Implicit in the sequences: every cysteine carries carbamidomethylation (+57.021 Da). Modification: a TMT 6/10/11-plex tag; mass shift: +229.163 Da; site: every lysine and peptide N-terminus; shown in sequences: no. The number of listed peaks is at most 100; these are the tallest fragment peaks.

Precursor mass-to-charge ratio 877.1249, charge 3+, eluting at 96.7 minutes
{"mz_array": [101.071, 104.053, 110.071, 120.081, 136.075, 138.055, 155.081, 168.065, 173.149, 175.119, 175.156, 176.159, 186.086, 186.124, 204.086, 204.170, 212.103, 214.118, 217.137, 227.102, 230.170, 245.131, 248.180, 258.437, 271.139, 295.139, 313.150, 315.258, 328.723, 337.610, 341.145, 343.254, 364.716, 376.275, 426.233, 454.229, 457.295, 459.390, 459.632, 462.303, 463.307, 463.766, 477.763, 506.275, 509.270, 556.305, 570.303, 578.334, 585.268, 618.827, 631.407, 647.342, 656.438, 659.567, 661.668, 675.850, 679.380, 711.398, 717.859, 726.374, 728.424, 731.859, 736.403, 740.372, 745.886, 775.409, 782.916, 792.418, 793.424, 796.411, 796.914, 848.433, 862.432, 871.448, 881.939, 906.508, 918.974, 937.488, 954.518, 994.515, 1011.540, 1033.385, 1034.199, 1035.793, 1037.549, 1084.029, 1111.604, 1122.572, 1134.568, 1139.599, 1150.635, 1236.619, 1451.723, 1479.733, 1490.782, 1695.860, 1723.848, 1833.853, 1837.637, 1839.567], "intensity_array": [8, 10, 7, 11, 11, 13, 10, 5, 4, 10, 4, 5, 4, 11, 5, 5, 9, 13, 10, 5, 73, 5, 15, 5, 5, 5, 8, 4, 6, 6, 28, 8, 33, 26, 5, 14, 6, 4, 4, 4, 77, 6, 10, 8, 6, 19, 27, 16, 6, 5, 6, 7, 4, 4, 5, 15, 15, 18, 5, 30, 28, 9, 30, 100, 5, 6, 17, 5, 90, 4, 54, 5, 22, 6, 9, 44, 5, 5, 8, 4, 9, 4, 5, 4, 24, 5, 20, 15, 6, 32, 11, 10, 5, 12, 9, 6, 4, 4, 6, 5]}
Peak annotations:
376.28 y1 +K
463.31 y2 +S
578.33 y3 +D
679.38 y4 +T
736.40 y5 +G
793.42 y6 +G
906.51 y7 +L
1037.55 y8 +M
1150.64 y9 +L
1490.78 y13
745.89 y13^2
343.25 b1 +L
457.30 b2 +N
728.42 b4 +RD
364.72 b4^2
954.52 b6 +PE
477.76 b6^2
1011.54 b7 +G
506.28 b7^2
1139.60 b8 +Q
570.30 b8^2
618.83 b9^2 +P
647.34 b10^2 +G
675.85 b11^2 +G
1479.73 b12 +E
740.37 b12^2
796.91 b13^2 +L
1723.85 b14 +M
862.43 b14^2
918.97 b15^2 +L
1084.03 b19^2
775.41 y6-H2O
711.40 b4-NH3
937.49 b6-NH3
994.52 b7-NH3
1122.57 b8-NH3
731.86 b12-NH3^2
315.26 a1
1111.60 a8
1695.86 a14
871.45 p-NH3^3
155.08 PG internal
186.09 GQ internal
212.10 PGG internal
217.14 LM-CO internal
227.10 PE internal
245.13 LM internal
341.15 PGGE internal
454.23 PGGEL internal
585.27 PGGELM internal
101.07 immonium Q
104.05 immonium M
230.17 whole tag
Match: LNRDPEGQPGGELMLGGTDSK - 99%
Molecular formula: C105[13C]8H187N29[15N]2O38S
Calculated mass: 2628.3583 Da
Precursor mass error: -2.1 ppm
Explained intensity: 75%
Bonds covered: 18 of 20
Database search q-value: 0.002
Neutral mass: 2628.353 Da
Specificity: one end was not made by the enzyme
Residues the ladder does not order: R3-D4, P5-E6

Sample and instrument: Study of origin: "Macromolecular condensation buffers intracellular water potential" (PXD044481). In terms of species, the sample is from Mus musculus. Proteins were subjected to digestion with trypsin. Instrument = Q Exactive; fragmentation = HCD.